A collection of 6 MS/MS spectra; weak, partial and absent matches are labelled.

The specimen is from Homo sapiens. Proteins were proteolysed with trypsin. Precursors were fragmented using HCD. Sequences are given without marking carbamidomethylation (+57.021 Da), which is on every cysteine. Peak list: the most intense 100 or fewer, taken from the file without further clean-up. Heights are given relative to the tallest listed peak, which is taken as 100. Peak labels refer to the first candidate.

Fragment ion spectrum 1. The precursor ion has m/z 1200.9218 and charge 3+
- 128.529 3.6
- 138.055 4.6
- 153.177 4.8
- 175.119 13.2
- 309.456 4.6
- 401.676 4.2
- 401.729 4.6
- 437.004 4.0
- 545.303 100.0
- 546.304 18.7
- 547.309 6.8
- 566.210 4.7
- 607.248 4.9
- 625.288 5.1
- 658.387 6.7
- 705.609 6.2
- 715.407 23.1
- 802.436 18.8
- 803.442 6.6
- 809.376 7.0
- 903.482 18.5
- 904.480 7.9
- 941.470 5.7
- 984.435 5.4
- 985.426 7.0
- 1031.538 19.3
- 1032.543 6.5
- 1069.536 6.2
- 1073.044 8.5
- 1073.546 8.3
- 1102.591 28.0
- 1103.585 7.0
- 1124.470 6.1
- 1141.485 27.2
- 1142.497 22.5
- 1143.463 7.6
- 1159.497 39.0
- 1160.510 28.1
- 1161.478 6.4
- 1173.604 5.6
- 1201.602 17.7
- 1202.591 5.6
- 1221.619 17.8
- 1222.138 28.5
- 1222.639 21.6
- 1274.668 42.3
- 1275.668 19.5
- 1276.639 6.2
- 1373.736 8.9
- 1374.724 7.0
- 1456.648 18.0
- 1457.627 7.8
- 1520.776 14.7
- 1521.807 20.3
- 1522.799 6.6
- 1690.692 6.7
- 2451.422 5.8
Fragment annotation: y_1 (175.12) | y_5 (545.30) | y_6 (658.39) | y_7 (715.41) | y_8 (802.44) | y_8(2+) (401.73) | y_9 (903.48) | y_10 (1031.54) | y_11 (1102.59) | y_12 (1173.60) | y_13 (1274.67) | y_14 (1373.74) | y_15 (1520.78) | y_21(2+) (1073.04) | y_24(2+) (1221.62) | b_12 (1159.50) | b_15 (1456.65) | b_12-H2O (1141.49) | internal-PDNNAL (625.29) | y_5 isotope (546.30) | y_5 2nd isotope (547.31) | y_8 isotope (803.44) | y_9 isotope (904.48) | y_10 isotope (1032.54) | y_21(2+) isotope (1073.55) | y_11 isotope (1103.59) | b_12-H2O isotope (1142.50) | b_12 isotope (1160.51) | y_13 isotope (1275.67)
Match: LGCSPAN(deam)GNSTVPSLPDNNALFVTAAQTSGLPSSVR - more likely than not; or LGCSPANGN(deam)STVPSLPDNNALFVTAAQTSGLPSSVR - less likely
These differ only in where the modification sits.

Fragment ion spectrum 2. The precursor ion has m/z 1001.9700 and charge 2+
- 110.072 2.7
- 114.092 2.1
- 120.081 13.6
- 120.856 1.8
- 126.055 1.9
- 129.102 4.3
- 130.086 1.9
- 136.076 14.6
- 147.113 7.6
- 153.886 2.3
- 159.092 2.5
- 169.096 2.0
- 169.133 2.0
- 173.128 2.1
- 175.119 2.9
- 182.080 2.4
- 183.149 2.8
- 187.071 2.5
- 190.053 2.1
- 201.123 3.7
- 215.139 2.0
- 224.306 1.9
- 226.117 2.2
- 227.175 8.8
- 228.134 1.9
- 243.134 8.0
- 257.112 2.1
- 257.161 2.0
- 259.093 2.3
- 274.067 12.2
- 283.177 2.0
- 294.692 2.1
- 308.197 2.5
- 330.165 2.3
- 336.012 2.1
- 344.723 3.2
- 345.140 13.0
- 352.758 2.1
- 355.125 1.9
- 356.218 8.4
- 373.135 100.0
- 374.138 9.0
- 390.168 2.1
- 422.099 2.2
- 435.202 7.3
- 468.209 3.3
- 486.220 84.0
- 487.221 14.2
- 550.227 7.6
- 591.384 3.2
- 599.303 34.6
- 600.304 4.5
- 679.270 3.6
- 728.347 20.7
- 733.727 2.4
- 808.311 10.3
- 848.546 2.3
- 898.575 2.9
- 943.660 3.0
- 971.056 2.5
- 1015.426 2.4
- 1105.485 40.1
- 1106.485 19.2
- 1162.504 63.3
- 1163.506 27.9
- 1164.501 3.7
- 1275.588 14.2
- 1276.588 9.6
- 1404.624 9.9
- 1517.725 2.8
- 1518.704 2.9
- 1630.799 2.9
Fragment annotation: y_1 (147.11) | y_3 (435.20) | y_4 (550.23) | y_5 (679.27) | y_6 (808.31) | y_9 (1105.49) | y_10 (1162.50) | y_11 (1275.59) | y_12 (1404.62) | y_13 (1517.73) | y_14 (1630.80) | b_2 (274.07) | b_3 (373.14) | b_4 (486.22) | b_5 (599.30) | b_6 (728.35) | y_1-H2O (129.10) | y_1-NH3 (130.09) | y_2-H2O (257.16) | b_3-H2O (355.13) | b_4-H2O (468.21) | a_3 (345.14) | internal-SI-CO (173.13) | internal-SI (201.12) | internal-LE-CO (215.14) | internal-LL (227.18) | internal-LE (243.13) | internal-EE (259.09) | internal-SIE (330.17) | internal-LLE (356.22) | b_3 isotope (374.14) | b_4 isotope (487.22) | b_5 isotope (600.30) | y_9 isotope (1106.49) | y_10 isotope (1163.51) | y_10 2nd isotope (1164.50) | y_11 isotope (1276.59)
Match: (carb)-DDVLLELGPSIEEDCQK - almost certain
PTMs: carbamylation on the N-terminus
Formula: C83H135N21O34S
Bonds covered: 12 of 16
Protein match: Myeloid differentiation primary response protein MyD88 (MYD88, Q99836)
Residues: 99-115
Stretches of unproven order: D1-D2, P9-I11, C15-Q16

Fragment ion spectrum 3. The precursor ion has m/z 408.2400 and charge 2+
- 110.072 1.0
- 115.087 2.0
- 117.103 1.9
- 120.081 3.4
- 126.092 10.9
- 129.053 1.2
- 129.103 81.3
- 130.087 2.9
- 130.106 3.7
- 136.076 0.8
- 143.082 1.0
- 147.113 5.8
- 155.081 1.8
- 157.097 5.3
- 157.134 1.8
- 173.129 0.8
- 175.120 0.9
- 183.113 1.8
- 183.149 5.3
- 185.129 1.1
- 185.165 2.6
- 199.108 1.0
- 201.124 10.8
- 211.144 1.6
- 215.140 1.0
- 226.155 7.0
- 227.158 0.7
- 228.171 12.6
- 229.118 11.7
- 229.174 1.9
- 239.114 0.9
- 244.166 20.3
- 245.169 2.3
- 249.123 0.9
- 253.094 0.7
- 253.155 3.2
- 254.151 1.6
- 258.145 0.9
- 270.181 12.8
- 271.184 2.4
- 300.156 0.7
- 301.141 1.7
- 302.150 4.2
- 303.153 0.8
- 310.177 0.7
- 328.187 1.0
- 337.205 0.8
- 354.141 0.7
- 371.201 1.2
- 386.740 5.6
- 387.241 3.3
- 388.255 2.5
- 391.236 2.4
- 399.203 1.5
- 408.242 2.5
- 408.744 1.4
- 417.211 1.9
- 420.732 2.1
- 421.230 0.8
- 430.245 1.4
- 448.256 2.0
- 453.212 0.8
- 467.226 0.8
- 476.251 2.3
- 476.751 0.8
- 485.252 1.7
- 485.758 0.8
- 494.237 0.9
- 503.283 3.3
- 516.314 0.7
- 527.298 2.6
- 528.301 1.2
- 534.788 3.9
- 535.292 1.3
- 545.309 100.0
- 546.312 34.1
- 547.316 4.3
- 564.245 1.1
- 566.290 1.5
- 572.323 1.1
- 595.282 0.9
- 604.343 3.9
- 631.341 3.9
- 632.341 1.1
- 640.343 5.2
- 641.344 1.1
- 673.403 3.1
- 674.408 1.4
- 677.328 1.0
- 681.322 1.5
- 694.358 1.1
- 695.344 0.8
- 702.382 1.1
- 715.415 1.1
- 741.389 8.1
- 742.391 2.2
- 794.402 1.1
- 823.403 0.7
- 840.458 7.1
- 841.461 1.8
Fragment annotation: y_1 (147.11) | y_2 (244.17) | y_3 (391.24) | y_4 (448.26) | y_5 (545.31) | y_6 (673.40) | y_6(2+) (337.21) | b_1 (143.08) | b_5 (572.32) | y_1-H2O (129.10) | y_1-NH3 (130.09) | y_2-H2O (226.16) | y_4-H2O (430.25) | b_2-NH3 (254.15) | a_1 (115.09) | parent(2+) (408.24) | internal-PGF (302.15) | internal-PGFP (399.20) | Imm-F (120.08) | y_1-H2O isotope (130.11) | y_2-H2O isotope (227.16) | y_2 isotope (245.17) | internal-PGF isotope (303.15) | parent(2+) isotope (408.74) | y_5 isotope (546.31) | y_5 2nd isotope (547.32) | y_6 isotope (674.41)
Match: (carb)-VKPGFPK - highly likely
PTMs: carbamylation on the N-terminus
Formula: C39H62N10O9
Bonds covered: 6 of 6
Protein match: Cystatin-F (CST7, O76096)
Residues: 34-40
Stretches of unproven order: none

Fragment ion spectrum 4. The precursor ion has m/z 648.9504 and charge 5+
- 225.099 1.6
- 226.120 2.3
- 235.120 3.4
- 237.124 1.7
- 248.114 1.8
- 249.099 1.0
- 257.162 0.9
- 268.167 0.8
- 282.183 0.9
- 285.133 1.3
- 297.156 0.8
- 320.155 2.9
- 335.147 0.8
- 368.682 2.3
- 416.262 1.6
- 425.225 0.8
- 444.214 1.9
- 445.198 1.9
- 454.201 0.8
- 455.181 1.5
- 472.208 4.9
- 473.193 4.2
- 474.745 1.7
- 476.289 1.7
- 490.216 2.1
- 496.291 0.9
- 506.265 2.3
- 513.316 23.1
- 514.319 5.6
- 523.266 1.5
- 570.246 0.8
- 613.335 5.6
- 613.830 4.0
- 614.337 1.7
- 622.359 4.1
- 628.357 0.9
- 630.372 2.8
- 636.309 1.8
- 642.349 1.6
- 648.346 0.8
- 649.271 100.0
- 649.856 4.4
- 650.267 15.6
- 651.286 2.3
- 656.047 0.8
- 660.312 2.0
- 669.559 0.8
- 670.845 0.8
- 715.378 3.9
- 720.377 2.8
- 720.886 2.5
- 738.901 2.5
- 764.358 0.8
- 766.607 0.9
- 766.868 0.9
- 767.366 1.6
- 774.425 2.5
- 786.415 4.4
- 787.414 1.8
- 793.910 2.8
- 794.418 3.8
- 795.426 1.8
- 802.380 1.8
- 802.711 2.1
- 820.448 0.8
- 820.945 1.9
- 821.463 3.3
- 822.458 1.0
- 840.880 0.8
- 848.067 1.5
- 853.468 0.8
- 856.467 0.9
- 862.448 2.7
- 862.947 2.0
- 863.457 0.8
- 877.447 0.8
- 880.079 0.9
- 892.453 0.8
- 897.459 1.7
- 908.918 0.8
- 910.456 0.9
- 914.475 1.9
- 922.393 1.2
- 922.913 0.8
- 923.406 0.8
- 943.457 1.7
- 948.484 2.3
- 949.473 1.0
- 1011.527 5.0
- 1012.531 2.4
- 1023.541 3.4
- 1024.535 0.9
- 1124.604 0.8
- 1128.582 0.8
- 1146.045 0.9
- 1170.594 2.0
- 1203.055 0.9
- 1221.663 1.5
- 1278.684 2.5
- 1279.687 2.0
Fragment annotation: y_4 (416.26) | y_5 (513.32) | y_5(2+) (257.16) | y_7 (715.38) | y_8 (786.42) | y_9 (914.48) | y_10 (1011.53) | y_10(2+) (506.27) | y_11 (1124.60) | y_12 (1221.66) | y_13 (1278.68) | y_16(2+) (820.95) | y_17(2+) (856.47) | b_4 (490.22) | y_5-NH3 (496.29) | b_2-H2O (248.11) | b_2-NH3 (249.10) | b_3-H2O (335.15) | b_4-H2O (472.21) | b_4-NH3 (473.19) | b_5-NH3 (570.25) | b_5-H2O(2+) (285.13) | b_7-NH3 (764.36) | b_9-NH3(2+) (474.75) | internal-HS (225.10) | internal-PQ (226.12) | internal-HP (235.12) | internal-GPL (268.17) | internal-PLA (282.18) | internal-PQA (297.16) | internal-PPPLA (476.29) | internal-PHKGPL (630.37) | y_5 isotope (514.32) | y_8 isotope (787.41) | y_10 isotope (1012.53) | y_13 isotope (1279.69)
Match: QHSHPPPLALGSGLHAPHKGPLPQASDPAVAR - highly likely
PTMs: none
Formula: C144H226N46O40
Bonds covered: 12 of 31
Protein match: Rho guanine nucleotide exchange factor 5 (ARHGEF5, Q12774)
Residues: 755-786
Stretches of unproven order: Q1-H4, P5-H15, P17-K19, S26-D27, A29-R32

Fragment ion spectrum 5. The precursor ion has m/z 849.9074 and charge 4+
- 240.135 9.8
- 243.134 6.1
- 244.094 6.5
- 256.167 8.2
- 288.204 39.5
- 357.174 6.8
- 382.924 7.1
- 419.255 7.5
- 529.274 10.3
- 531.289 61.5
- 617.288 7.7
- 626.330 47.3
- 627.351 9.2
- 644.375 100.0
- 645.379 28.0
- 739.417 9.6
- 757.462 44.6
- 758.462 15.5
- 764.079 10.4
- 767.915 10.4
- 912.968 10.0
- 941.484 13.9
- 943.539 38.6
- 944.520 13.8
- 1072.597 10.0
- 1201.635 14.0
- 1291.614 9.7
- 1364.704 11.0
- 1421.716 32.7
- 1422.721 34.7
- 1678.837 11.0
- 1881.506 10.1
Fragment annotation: y_2 (288.20) | y_4 (531.29) | y_5 (644.38) | y_6 (757.46) | y_7 (943.54) | y_8 (1072.60) | y_9 (1201.64) | y_10 (1364.70) | y_11 (1421.72) | y_13 (1678.84) | y_5-NH3 (627.35) | internal-LE (243.13) | internal-NE (244.09) | y_5 isotope (645.38) | y_6 isotope (758.46) | y_11 isotope (1422.72)
Match: MVSDINNAWGCLEQVEKGYEEWLLNEIR isolated at M+1 - more likely than not; or MVSDINN(deam)AWGCLEQVEKGYEEWLLNEIR - less likely; or MVSDIN(deam)NAWGCLEQVEKGYEEWLLNEIR - less likely
Protein match: Alpha-actinin-1 (ACTN1, P12814)
Residues: 360-387

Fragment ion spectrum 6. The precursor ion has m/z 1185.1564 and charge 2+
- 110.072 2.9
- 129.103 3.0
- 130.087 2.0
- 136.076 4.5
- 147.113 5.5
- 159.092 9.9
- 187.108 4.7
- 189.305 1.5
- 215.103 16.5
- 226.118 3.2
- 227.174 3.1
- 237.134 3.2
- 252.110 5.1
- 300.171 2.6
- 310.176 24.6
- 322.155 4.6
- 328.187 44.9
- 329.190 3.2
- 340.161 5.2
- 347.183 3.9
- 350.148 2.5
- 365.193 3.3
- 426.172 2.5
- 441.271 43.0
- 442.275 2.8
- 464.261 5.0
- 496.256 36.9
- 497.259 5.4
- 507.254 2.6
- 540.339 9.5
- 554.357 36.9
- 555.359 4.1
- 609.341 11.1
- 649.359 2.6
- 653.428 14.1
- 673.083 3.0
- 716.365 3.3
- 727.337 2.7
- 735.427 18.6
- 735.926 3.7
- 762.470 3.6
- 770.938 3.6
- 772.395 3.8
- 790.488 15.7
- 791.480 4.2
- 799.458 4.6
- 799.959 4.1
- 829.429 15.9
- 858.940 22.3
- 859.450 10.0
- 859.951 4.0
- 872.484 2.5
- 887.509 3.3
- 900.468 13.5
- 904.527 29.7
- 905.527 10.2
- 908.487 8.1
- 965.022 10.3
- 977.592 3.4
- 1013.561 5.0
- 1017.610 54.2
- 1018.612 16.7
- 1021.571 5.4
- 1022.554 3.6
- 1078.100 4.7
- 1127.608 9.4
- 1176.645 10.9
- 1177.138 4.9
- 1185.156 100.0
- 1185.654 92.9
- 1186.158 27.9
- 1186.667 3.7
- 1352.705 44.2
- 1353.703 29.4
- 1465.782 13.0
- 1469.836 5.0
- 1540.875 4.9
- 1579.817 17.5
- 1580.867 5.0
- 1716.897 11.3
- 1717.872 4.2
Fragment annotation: y_1 (147.11) | y_2 (310.18) | y_3 (496.26) | y_4 (609.34) | y_5 (772.40) | y_6 (829.43) | y_7 (900.47) | y_8 (1013.56) | y_9 (1127.61) | y_11 (1352.71) | y_12 (1465.78) | y_13 (1579.82) | y_14 (1716.90) | y_14(2+) (858.94) | y_15(2+) (908.49) | y_16(2+) (965.02) | y_17(2+) (1021.57) | y_18(2+) (1078.10) | b_2 (215.10) | b_3 (328.19) | b_4 (441.27) | b_5 (554.36) | b_6 (653.43) | b_7 (790.49) | b_8 (904.53) | b_9 (1017.61) | b_13 (1469.84) | b_13(2+) (735.43) | b_14 (1540.88) | b_14(2+) (770.94) | b_15(2+) (799.46) | y_1-H2O (129.10) | y_1-NH3 (130.09) | b_8-NH3 (887.51) | b_15-NH3 (1580.87) | b_16-NH3(2+) (872.48) | a_2 (187.11) | parent-NH3(2+) (1176.65) | parent(2+) (1185.16) | internal-PQ (226.12) | internal-LL (227.17) | internal-VH (237.13) | internal-HN (252.11) | internal-IW (300.17) | internal-WY-CO (322.16) | internal-PQN (340.16) | internal-WY (350.15) | internal-HNL (365.19) | internal-LVHN (464.26) | Imm-H (110.07) | Imm-Y (136.08) | Imm-W (159.09) | b_3 isotope (329.19) | b_4 isotope (442.28) | y_3 isotope (497.26) | b_5 isotope (555.36) | b_13(2+) isotope (735.93) | b_15(2+) isotope (799.96) | b_8 isotope (905.53) | b_9 isotope (1018.61) | parent-NH3(2+) isotope (1177.14) | parent(2+) isotope (1185.65) | parent(2+) 2nd isotope (1186.16) | parent(2+) 3rd isotope (1186.67) | y_11 isotope (1353.70)
Match: DVLLLVHNLPQNLAGYIWYK - almost certain
PTMs: none
Formula: C114H173N27O28
Bonds covered: 17 of 19
Stretches of unproven order: D1-V2, P10-Q11